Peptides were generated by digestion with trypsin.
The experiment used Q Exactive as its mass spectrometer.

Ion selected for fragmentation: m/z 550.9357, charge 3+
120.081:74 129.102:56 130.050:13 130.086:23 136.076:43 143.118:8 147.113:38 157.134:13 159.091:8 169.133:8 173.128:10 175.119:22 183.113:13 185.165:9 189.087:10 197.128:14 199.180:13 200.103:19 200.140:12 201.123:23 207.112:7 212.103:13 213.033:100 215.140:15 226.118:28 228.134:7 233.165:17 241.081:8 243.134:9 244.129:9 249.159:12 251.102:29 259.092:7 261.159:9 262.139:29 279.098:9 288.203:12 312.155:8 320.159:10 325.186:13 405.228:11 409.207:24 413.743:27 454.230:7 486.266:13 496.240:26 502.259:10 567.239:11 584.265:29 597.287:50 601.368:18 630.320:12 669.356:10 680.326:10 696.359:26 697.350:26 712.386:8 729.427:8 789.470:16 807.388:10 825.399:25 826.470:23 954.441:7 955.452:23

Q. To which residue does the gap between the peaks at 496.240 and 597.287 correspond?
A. They sit 101.047 apart, and that matches threonine (T) (residue mass 101.048).

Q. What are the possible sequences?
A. {"[+42.0106]-SDKPNLEEVTSFDK": "99%"}

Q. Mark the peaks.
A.
m/z 147.113: y1+
m/z 262.139: y2+
m/z 409.207: y3+
m/z 496.240: y4+
m/z 597.287: y5+
m/z 696.359: y6+
m/z 825.399: y7+
m/z 954.441: y8+
m/z 130.050: b1+
m/z 584.265: b5+
m/z 697.350: b6+
m/z 129.102: y1-H2O+
m/z 130.086: y1-NH3+
m/z 244.129: y2-H2O+
m/z 807.388: y7-H2O+
m/z 567.239: b5-NH3+
m/z 680.326: b6-NH3+
m/z 669.356: a6+
m/z 325.186: internal-PNL
m/z 454.230: internal-PNLE
m/z 120.081: immonium F

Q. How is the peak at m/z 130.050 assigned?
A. The identity of the m/z 130.050 peak is b1+: the first residue (S), charge 1+.

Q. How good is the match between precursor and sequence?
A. The m/z calculates to 550.9334, so the error is +4.1 ppm.